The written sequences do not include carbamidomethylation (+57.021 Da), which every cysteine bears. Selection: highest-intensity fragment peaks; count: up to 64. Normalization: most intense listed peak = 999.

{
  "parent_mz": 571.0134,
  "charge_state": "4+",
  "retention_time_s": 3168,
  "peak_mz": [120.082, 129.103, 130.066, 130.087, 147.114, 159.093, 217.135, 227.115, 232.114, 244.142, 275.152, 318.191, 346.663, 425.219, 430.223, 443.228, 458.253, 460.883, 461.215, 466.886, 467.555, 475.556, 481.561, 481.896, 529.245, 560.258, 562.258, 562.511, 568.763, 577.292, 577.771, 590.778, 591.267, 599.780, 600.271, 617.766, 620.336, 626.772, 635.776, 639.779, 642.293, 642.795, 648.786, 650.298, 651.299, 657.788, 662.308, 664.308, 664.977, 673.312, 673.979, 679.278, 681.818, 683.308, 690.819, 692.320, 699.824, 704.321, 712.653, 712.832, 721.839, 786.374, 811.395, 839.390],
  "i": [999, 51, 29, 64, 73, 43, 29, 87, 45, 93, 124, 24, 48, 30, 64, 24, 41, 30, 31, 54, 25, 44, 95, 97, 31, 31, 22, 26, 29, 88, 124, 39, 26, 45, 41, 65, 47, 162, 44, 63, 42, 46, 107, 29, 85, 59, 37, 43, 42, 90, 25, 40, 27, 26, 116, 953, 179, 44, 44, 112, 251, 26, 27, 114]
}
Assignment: unassigned
Neutral mass: 2280.024 Da

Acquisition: Peptides were produced with trypsin as the protease. Fragment spectra were generated by HCD and measured on Orbitrap Exploris 480.